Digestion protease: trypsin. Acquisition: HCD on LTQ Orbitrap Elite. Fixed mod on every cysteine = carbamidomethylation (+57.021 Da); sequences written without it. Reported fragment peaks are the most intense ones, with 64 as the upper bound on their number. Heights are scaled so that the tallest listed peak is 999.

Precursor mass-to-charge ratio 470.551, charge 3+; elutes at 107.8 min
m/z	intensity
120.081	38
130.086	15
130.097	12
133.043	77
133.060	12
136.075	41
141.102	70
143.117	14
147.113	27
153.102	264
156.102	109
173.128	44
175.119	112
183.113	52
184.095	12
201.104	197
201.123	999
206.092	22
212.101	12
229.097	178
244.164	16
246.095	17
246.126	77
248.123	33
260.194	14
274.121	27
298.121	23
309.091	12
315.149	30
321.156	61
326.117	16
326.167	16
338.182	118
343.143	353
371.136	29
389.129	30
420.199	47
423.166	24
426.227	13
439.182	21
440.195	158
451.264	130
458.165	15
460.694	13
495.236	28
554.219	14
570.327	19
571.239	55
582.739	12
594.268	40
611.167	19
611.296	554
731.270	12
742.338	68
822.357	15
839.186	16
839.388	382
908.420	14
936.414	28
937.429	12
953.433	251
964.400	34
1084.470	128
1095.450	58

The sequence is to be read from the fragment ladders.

The precursor at m/z 470.551, charge 3+, has a neutral mass of 1408.631 Da.

y ladder as read from the C-terminus, with water plus a proton (19.018) as the base:
y1 175.119: +156.101 = R
y2 338.182: +163.063 = Y
y3 451.264: +113.082 = L/I
y4 611.296: +160.032 = C(+57.02)
y5 742.338: +131.042 = M
y6 839.388: +97.050 = P
y7 953.433: +114.045 = N
y8 1084.470: +131.037 = M
Beyond the last y ion, up to the whole peptide (MH+): 325.17 = a gap that this step does not resolve

So far the sequence reads {325.17}MNPMCLYR, with masses in place of the unread parts. Leu and Ile weigh the same, so both are written L.

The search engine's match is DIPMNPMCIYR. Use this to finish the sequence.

325.17: DIP, 325.164 by calculation
Calculated mass 1408.630 Da; observed 1408.631 Da.

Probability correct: 99%
Peak labels:
m/z 133.043: immonium C(cam)
m/z 136.075: immonium Y
m/z 175.119: y(1)
m/z 201.123: a(2)
m/z 212.101: NP internal
m/z 246.126: CI-CO internal
m/z 274.121: CI internal
m/z 321.156: y(2)-NH3
m/z 326.167: b(3)
m/z 338.182: y(2)
m/z 343.143: PMN internal
m/z 389.129: PMC internal
m/z 420.199: y(6) 2+
m/z 440.195: PMNP internal
m/z 451.264: y(3)
m/z 571.239: PMNPM internal
m/z 594.268: y(4)-NH3
m/z 611.296: y(4)
m/z 731.270: PMNPMC internal
m/z 742.338: y(5)
m/z 822.357: y(6)-NH3
m/z 839.388: y(6)
m/z 936.414: y(7)-NH3
m/z 953.433: y(7)
m/z 1084.470: y(8)